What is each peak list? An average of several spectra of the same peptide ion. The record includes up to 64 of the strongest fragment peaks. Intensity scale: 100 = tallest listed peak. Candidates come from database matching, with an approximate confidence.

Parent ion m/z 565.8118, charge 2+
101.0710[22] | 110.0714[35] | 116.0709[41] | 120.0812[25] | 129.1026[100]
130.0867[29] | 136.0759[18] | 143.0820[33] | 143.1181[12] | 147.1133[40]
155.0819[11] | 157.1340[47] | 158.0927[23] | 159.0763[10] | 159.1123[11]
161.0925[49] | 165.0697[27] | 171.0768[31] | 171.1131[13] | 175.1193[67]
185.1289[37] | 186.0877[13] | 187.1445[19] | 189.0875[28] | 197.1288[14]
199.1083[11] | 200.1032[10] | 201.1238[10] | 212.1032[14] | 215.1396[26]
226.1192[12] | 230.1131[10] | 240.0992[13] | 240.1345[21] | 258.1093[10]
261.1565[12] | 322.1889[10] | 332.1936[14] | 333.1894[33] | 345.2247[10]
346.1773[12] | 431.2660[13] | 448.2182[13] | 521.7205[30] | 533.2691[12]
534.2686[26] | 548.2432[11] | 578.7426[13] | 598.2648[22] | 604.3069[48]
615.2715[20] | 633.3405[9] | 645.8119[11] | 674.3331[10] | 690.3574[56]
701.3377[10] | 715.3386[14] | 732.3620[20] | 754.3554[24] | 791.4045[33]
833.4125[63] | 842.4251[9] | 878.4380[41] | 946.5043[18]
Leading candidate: ALITQGVDASR
Probability correct: 0.99
Mods: none
Bonds covered: 7 of 10
Protein: Probable lipoprotein YiaD (yiaD, P37665)
Organism: Escherichia coli
Order taken from the database: A1-L2, G6-V7, A9-S10
Fragment annotation: Q immonium (101.0710), a2 (157.1340), y1-17 (158.0927), y1 (175.1193), b2 (185.1289), y3 (333.1894), y4 (448.2182), y6 (604.3069), y7-17 (715.3386), y7 (732.3620), y8 (833.4125), y9 (946.5043)

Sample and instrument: The sample originates from Escherichia coli. The technique used to fragment the peptides was HCD.